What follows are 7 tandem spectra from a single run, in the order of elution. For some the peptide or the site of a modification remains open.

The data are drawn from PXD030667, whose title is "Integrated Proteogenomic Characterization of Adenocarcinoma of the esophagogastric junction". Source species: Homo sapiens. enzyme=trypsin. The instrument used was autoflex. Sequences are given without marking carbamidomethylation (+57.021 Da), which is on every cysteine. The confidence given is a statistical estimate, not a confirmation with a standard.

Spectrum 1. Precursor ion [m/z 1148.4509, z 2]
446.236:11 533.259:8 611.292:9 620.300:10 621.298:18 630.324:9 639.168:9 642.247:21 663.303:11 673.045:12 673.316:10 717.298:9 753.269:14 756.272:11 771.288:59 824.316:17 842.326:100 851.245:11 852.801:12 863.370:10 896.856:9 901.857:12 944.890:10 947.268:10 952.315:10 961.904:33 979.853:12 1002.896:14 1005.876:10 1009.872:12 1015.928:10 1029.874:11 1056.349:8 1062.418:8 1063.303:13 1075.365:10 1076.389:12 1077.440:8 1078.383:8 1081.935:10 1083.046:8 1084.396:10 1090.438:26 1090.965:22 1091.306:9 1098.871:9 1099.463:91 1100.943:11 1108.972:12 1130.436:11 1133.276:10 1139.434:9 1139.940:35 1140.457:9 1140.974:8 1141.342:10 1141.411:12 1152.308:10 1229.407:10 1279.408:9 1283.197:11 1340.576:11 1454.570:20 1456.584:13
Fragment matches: y4+ (446.236), y5+ (533.259), y6+ (620.300), y8+ (863.370), y13+ (1454.570), b6+ (642.247), b7+ (771.288), b8+ (842.326), y10-H2O+ (1141.411), y18-H3PO4++ (961.904), b7-H2O+ (753.269), b8-H2O+ (824.316), prec-H3PO4++ (1099.463), prec-H2O++ (1139.434), prec-NH3++ (1139.940)
Proposed peptide: SSTDNHEAPPTS[Phospho]EENSSNQGK
How sure: favoured, 70%
Alternative assignments: SSTDNHEAPPT[Phospho]SEENSSNQGK - outside chance, 15%
The peaks do not settle the modification site.
Protein match: Mucin-like protein 3 (MUCL3, Q3MIW9)

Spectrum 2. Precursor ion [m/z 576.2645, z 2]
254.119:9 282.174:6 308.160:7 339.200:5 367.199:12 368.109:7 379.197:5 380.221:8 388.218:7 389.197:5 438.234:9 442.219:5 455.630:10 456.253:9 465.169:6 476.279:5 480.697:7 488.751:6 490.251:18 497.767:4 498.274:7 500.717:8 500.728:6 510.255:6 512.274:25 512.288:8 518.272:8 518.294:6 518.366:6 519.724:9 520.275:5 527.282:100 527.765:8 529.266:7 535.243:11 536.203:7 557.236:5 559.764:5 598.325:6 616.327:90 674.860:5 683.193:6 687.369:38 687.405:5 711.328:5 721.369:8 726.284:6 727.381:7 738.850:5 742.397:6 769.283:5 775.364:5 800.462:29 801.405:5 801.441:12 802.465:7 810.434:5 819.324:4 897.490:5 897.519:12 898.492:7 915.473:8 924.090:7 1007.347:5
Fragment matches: y6+ (616.327), y7+ (687.369), y8+ (800.462), y9+ (897.490), b4+ (465.169), b5+ (536.203), y6-H2O+ (598.325), b4-H3PO4+ (367.199), b5-H3PO4+ (438.234), b8-H3PO4+ (721.369), prec-H3PO4++ (527.282)
Proposed peptide: SS[Phospho]PLAPVSGEK
How sure: favoured, 70%
Alternative assignments: S[Phospho]SPLAPVSGEK - outside chance, 15%
The peaks do not settle the modification site.
Protein match: Lipase maturation factor 2 (LMF2, Q9BU23)

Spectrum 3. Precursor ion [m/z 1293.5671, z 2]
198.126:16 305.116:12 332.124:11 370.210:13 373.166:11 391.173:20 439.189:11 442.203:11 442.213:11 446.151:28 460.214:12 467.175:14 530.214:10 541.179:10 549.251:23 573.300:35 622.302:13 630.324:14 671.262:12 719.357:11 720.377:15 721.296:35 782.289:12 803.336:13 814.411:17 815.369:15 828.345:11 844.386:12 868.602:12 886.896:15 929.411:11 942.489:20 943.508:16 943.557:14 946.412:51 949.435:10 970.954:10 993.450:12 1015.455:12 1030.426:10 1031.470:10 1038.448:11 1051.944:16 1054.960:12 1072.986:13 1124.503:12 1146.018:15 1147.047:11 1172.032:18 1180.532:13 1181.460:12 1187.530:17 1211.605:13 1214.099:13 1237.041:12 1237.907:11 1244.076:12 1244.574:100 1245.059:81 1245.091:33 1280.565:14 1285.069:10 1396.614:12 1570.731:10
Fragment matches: y5+ (549.251), y7+ (721.296), y9+ (946.412), y22++ (1146.018), y3-H2O+ (373.166), y10-NH3+ (1030.426), y19-H2O++ (949.435), y23-H3PO4++ (1180.532), b2-H3PO4+ (198.126), b4-H3PO4+ (460.214), b4-NH3+ (541.179), b5-H3PO4+ (573.300), b6-H3PO4+ (630.324), b8-H3PO4+ (814.411), b9-H3PO4+ (942.489), b12-H3PO4+ (1211.605), prec-H3PO4++ (1244.574), prec-NH3++ (1285.069), int(GSPK) (370.210)
Proposed peptide: KS[Phospho]FDLGSPKPGDETTPQGDSADEK
How sure: favoured, 80%
Alternative assignments: KSFDLGS[Phospho]PKPGDETTPQGDSADEK - outside chance, 5%
The peaks do not settle the modification site.
Protein match: Kalirin (KALRN, O60229)

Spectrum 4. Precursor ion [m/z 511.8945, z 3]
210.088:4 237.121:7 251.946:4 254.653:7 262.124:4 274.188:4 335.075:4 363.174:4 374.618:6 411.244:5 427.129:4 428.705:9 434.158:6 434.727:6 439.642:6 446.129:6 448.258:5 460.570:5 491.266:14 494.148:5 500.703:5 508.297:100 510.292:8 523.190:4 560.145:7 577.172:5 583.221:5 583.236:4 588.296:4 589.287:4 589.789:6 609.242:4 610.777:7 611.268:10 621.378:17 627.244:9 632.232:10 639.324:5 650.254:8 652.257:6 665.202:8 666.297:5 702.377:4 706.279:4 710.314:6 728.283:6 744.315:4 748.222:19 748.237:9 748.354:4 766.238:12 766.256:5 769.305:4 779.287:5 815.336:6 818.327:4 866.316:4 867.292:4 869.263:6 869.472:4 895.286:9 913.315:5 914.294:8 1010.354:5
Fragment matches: y2+ (274.188), y3+ (411.244), y4+ (508.297), y4++ (254.653), y5+ (621.378), b6+ (665.202), b7+ (766.238), b8+ (913.315), y4-NH3+ (491.266), b7-H2O+ (748.237), b7-H2O++ (374.618), b8-H3PO4+ (815.336), b8-H2O+ (895.286)
Proposed peptide: STS[Phospho]HGDTFLPHVR
How sure: uncertain, 60%
Alternative assignments: ST[Phospho]SHGDTFLPHVR - outside chance, 20%; S[Phospho]TSHGDTFLPHVR - outside chance, 20%
The peaks do not settle the modification site.
Protein match: FERM domain-containing protein 5 (FRMD5, Q7Z6J6)

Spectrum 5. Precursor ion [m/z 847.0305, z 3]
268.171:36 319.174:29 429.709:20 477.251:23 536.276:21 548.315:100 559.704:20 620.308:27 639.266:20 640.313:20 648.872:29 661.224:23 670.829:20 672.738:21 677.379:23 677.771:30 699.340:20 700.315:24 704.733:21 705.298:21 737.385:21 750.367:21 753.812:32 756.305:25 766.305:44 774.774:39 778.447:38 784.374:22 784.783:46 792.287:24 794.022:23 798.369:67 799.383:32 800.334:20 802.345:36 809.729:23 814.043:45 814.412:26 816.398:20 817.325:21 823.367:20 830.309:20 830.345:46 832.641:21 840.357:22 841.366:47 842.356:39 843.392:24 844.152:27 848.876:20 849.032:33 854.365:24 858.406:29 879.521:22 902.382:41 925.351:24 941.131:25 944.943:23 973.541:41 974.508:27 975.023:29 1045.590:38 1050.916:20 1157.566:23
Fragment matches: y4+ (548.315), y8+ (973.541), b6+ (639.266), b12++ (661.224), b13++ (704.733), y14-NH3++ (750.367), b9-H3PO4+ (925.351), b15-H2O++ (774.774)
Proposed peptide: GDEHSLGCS[Phospho]PSNSSAQPSLPLYR
How sure: favoured, 65%
Alternative assignments: GDEHS[Phospho]LGCSPSNSSAQPSLPLYR - outside chance, 10%; GDEHSLGCSPSNSS[Phospho]AQPSLPLYR - outside chance, 5%
The peaks do not settle the modification site.

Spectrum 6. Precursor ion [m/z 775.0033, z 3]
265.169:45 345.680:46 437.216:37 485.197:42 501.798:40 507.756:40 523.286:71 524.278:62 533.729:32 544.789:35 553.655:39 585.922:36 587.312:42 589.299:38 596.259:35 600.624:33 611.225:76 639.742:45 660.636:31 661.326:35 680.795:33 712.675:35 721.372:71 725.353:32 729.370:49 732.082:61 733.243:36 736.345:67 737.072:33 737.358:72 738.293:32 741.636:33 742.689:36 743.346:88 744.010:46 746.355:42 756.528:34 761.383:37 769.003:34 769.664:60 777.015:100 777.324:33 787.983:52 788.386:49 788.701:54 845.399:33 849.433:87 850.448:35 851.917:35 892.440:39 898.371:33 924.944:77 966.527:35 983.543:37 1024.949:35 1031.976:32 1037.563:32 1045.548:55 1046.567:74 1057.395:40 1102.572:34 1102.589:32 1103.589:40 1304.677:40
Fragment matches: y6+ (736.345), y7+ (849.433), y9+ (1045.548), y9++ (523.286), y10+ (1102.589), y11++ (587.312), y14++ (721.372), y15-NH3++ (761.383), prec-H2O+++ (769.003), y10+ isotope (1103.589)
Proposed peptide: QMNM[Oxidation]S[Phospho]PPPGNAGPVIMSIEEK
How sure: uncertain, 50%
Alternative assignments: QM[Oxidation]NMS[Phospho]PPPGNAGPVIMSIEEK - outside chance, 35%
The peaks do not settle the modification site.

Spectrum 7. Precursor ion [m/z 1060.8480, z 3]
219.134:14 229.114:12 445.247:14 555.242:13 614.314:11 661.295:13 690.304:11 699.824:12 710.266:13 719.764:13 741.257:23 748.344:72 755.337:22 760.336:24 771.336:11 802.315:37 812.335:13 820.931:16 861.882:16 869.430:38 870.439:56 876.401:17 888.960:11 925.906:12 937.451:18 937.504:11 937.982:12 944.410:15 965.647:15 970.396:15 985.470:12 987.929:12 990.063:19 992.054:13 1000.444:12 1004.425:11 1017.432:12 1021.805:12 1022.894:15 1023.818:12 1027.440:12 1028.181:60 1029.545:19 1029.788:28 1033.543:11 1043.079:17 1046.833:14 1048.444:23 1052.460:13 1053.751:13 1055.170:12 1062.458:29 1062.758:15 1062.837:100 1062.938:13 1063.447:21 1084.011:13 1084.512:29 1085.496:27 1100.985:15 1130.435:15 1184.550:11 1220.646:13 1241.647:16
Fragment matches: y13+ (1241.647), y18++ (888.960), y19++ (937.504), y25++ (1220.646), b2+ (229.114), b6+ (741.257), b14++ (771.336), b16++ (876.401), b21++ (1084.011), prec-H3PO4+++ (1028.181), prec-NH3+++ (1055.170), b21++ isotope (1084.512)
Proposed peptide: LDS[Phospho]CGKPGELGLPHPLSTGGLPVASEDGALR
How sure: probable, 85%
Alternative assignments: -
Elemental formula: C133H219N38O48PS | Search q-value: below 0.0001 | Protein match: Solute carrier family 41 member 3 (SLC41A3, Q96GZ6) | Residues whose order the peaks leave open: L1-D2, S3-K6, P7-L12, P15-L16, S17-T18, G19-L21, P22-R31